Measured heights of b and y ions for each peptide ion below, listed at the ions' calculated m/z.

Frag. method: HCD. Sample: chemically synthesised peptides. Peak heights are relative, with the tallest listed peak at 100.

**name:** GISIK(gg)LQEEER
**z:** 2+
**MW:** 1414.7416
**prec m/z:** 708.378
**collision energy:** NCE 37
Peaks
• 171.113 (18) <b2>
• 175.119 (20) <y1>
• 258.145 (20) <b3>
• 304.162 (20) <y2>
• 433.204 (12) <y3>
• 523.267 (8) <y7²⁺>
• 562.247 (20) <y4>
• 690.305 (46) <y5>
• 803.389 (100) <y6>
• 1045.527 (73) <y7>
• 1158.611 (14) <y8>
• 1245.643 (28) <y9>

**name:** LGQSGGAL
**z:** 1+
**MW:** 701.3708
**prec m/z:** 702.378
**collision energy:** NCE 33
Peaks
• 171.113 (31) <b2>
• 203.139 (24) <y2>
• 260.160 (14) <y3>
• 299.171 (88) <b3>
• 317.182 (14) <y4>
• 386.203 (100) <b4>
• 404.214 (41) <y5>
• 443.225 (22) <b5>
• 500.246 (12) <b6>
• 532.273 (19) <y6>
• 571.283 (44) <b7>
• 589.294 (25) <y7>

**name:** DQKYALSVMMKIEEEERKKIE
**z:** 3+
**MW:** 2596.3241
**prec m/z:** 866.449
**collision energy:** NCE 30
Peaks
• 148.060 (8) <y1>
• 244.093 (35) <b2>
• 261.145 (5) <y2>
• 372.188 (14) <b3>
• 389.239 (8) <y3>
• 517.334 (5) <y4>
• 535.251 (27) <b4>
• 606.288 (16) <b5>
• 651.849 (5) <y10²⁺>
• 673.436 (5) <y5>
• 715.896 (8) <y11²⁺>
• 719.372 (8) <b6>
• 781.416 (8) <y12²⁺>
• 802.478 (8) <y6>
• 846.937 (14) <y13²⁺>
• 896.471 (11) <y14²⁺>
• 905.473 (3) <b8>
• 931.521 (8) <y7>
• 939.987 (38) <y15²⁺>
• 996.529 (35) <y16²⁺>
• 1032.047 (78) <y17²⁺>
• 1060.563 (11) <y8>
• 1105.053 (8) <b18²⁺>
• 1113.579 (100) <y18²⁺>
• 1169.101 (5) <b19²⁺>
• 1177.627 (22) <y19²⁺>
• 1189.606 (19) <y9>
• 1302.690 (19) <y10>
• 1430.785 (3) <y11>

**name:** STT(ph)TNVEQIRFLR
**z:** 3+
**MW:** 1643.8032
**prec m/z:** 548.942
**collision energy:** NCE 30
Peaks
• 175.119 (10) <y1>
• 189.087 (29) <b2>
• 352.732 (3) <y5²⁺>
• 370.101 (3) <b3>
• 416.761 (9) <y6²⁺>
• 435.271 (5) <y3>
• 530.817 (36) <y8²⁺>
• 587.838 (100) <y9²⁺>
• 638.362 (98) <y10²⁺>
• 728.869 (7) <y11²⁺>

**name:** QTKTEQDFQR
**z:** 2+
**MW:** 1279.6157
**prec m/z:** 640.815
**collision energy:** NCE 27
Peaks
• 175.119 (12) <y1>
• 230.114 (12) <b2>
• 450.246 (62) <y3>
• 526.262 (62) <y8²⁺>
• 565.273 (25) <y4>
• 576.786 (25) <y9²⁺>
• 693.331 (38) <y5>
• 822.374 (50) <y6>
• 923.422 (100) <y7>
• 1051.517 (50) <y8>